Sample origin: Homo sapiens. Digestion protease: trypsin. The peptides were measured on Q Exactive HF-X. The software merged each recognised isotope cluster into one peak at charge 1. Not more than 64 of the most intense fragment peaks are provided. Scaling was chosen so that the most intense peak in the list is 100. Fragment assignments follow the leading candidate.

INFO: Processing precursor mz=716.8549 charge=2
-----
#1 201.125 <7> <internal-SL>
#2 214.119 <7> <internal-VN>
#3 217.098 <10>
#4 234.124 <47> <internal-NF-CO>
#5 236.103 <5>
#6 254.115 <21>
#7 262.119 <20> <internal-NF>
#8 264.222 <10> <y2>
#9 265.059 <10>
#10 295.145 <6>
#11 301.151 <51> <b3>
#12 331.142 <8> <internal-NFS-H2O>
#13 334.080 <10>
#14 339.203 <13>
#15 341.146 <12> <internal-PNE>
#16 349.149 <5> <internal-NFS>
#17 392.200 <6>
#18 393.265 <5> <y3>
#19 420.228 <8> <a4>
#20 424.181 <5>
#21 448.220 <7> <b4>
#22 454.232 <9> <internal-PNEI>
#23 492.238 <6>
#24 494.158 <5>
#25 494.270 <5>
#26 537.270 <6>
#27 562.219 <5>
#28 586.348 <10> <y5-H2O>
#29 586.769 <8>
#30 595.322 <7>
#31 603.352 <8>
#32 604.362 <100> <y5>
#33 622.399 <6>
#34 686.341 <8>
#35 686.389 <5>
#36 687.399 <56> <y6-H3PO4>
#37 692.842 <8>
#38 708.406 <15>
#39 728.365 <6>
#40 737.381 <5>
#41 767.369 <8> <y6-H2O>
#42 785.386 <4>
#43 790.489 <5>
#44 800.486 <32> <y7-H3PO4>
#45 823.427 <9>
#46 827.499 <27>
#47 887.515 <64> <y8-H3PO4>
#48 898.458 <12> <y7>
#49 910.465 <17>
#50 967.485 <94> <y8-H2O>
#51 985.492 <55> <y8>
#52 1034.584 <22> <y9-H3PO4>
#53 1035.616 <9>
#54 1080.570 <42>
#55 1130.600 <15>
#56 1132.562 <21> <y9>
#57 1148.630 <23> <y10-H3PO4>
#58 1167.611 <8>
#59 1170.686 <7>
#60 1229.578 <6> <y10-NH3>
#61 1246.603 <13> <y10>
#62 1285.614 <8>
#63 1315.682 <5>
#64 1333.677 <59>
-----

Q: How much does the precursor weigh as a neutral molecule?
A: M = (m/z − 1.00728) × 2 = 1431.695 Da.

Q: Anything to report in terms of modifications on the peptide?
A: Yes, modified as follows: phosphorylation on T7 and a SILAC label on K12.

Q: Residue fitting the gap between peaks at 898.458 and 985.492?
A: Spacing 87.034 -> serine (S), residue mass 87.032.

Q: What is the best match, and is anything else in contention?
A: SVNFSLT(ph)PNEIK(+4), probability 0.99

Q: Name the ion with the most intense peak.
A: The m/z 604.362 peak is y5, meaning the last 5 residues (PNEIK), charge 1+.